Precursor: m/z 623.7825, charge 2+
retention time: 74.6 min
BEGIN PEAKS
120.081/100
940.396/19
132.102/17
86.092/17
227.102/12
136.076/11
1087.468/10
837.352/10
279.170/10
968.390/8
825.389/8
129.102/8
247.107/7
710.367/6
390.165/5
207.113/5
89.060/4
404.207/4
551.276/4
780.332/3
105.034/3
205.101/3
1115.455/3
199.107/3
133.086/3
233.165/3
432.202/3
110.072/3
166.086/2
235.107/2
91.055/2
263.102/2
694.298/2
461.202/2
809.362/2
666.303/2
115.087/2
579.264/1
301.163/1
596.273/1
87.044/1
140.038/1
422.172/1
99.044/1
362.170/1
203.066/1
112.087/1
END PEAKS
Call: (-17.03)-QYFDSRGMFI (prob. 0.99)
Formula: C58H79N13O16S
Calculated mass: 1245.5488 Da
Cleavages seen: 6 of 9
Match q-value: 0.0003
Protein's organism: Homo sapiens
Measured neutral mass: 1245.550 Da
Residues whose order the peaks leave open: Q1-F3, S5-R6
Ions assigned: Imm-R-17 at 112.09, Imm-F at 120.08, y1 at 132.10, Imm-Y at 136.08, internal DS at 203.07, internal FD-28 at 235.11, a2 at 247.11, internal FD at 263.10, y2 at 279.17, internal SRG at 301.16, b3 at 422.17, internal SRGM at 432.20, y6 at 710.37, b6 at 780.33, a7 at 809.36, y7 at 825.39, b7 at 837.35, a8 at 940.40, b8 at 968.39, a9 at 1087.47, b9 at 1115.46

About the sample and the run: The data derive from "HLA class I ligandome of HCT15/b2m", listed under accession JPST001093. The origin of the sample is Homo sapiens. The analysis was done without digesting the sample with a protease. Mass spectrometer: Q Exactive.